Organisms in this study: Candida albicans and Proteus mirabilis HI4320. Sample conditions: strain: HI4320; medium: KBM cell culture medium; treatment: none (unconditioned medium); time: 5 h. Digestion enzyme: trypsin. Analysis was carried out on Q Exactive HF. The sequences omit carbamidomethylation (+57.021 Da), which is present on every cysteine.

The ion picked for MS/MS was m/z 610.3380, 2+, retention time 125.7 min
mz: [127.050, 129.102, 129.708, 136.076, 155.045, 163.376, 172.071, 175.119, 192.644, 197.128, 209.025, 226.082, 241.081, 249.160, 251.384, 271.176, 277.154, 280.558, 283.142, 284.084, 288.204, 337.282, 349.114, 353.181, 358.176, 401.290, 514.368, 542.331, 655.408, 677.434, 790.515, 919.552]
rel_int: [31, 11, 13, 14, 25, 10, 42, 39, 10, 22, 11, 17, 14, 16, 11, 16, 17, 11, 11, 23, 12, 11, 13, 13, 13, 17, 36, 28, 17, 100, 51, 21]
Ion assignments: 175.119 (y1+ +R); 288.204 (y2+ +L); 401.290 (y3+ +L); 514.368 (y4+ +L); 677.434 (y5+ +Y); 790.515 (y6+ +I); 919.552 (y7+ +E); 172.071 (b2+ +GN); 271.176 (y2-NH3+); 155.045 (b2-NH3+); 284.084 (b3-NH3+); 249.160 (int(IY-CO)); 277.154 (int(IY)); 136.076 (Imm-Y)
Possible sequences:
1. GNEEIYLLLR [confident, 99%]
Modified residues: none
Precursor mass error: +0.5 ppm
Explained intensity: 62%
Bond coverage: 8 of 9
Protein: Protease (degQ, B4EXL6)
Location: 450-459
Taxon: Proteus mirabilis
Order not shown by the fragments: G1-N2